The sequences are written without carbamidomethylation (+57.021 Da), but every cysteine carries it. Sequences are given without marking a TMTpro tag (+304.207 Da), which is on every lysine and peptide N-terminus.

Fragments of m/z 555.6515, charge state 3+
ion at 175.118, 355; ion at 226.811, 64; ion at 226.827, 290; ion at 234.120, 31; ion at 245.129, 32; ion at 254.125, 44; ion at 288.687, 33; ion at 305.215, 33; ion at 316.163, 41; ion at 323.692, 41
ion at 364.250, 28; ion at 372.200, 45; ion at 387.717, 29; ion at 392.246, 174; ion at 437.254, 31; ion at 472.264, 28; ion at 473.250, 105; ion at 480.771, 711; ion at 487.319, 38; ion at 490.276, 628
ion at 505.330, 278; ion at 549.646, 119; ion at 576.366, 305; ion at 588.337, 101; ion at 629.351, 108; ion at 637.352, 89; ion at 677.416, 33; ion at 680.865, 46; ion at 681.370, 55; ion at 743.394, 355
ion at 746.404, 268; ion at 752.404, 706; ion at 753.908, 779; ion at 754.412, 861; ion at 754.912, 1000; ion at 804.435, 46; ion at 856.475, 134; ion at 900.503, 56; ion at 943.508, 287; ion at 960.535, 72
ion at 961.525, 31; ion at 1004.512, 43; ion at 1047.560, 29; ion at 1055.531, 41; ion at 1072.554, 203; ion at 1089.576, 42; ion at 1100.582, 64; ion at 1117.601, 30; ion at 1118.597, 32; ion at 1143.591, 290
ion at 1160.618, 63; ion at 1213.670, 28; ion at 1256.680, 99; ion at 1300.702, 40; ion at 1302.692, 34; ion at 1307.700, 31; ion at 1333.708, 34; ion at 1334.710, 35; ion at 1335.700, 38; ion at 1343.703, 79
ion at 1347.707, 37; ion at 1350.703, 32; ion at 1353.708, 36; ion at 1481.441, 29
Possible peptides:
1. SIAESLNRPFAR, 99%
PTMs: only the fixed ones | Protein's organism: Bdellovibrio bacteriovorus | Neutral mass: 1663.933 Da
Peak labels: 175.118 y1, 490.276 y4, 323.692 y5++, 437.254 y7++, 960.535 y8, 480.771 y8++, 1089.576 y9, 1160.618 y10, 637.352 y11++, 392.246 b1, 505.330 b2, 576.366 b3, 588.337 b8++, 472.264 y4-H2O, 473.250 y4-NH3, 629.351 y5-NH3, 743.394 y6-NH3, 372.200 y6-NH3++, 856.475 y7-NH3, 943.508 y8-NH3, 1072.554 y9-NH3, 1143.591 y10-NH3, 1256.680 y11-NH3, 487.319 b2-H2O, 364.250 a1, 549.646 precursor-H2O+++, 245.129 internal PF, 316.163 internal PFA, 305.215 tag ion

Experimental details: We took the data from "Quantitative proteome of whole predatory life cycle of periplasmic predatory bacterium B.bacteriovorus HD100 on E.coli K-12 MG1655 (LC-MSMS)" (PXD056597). In terms of species, the sample is from Bdellovibrio bacteriovorus HD100. Recorded for this sample: strain: HD100 and K-12 MG1655; material: cell pellet; genotype: wild type; medium: Ca/HEPES buffer. Digestion enzyme: trypsin. The instrument in this experiment was Orbitrap Fusion Lumos.